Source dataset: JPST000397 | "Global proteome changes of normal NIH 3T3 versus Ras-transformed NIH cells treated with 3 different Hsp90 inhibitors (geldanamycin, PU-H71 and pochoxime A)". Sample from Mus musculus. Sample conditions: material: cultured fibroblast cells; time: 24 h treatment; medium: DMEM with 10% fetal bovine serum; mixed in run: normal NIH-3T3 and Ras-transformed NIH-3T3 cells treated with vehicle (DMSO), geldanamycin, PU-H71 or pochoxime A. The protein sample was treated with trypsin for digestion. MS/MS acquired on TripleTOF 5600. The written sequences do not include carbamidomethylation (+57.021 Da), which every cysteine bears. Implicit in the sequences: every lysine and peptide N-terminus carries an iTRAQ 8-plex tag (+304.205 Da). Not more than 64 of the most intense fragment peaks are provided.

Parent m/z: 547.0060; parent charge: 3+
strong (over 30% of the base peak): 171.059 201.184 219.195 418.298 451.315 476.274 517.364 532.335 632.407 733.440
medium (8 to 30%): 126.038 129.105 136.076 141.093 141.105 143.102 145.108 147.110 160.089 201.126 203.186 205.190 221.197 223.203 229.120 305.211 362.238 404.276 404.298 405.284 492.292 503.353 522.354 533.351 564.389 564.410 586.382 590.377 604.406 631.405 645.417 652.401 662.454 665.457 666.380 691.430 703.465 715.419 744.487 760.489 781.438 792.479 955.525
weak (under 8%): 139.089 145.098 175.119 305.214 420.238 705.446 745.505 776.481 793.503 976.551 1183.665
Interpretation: LVSEIQTLK
Est. probability: 0.90
Could also be: none
Modifications: only the fixed ones; Monoisotopic mass: 1638.0177 Da; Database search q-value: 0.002; Source protein: Tax1-binding protein 1 homolog (Tax1bp1, Q3UKC1); Residues: 297-305; Species: Mus musculus; Precursor neutral mass: 1637.996 Da; Order not shown by the fragments: none
What each peak is: 451.315: y1+ | 564.410: y2+ | 665.457: y3+ | 793.503: y4+ | 418.298: b1+ | 517.364: b2+ | 604.406: b3+ | 733.440: b4+ | 776.481: y4-NH3+ | 586.382: b3-H2O+ | 715.419: b4-H2O+ | 705.446: a4+ | 305.214: tag ion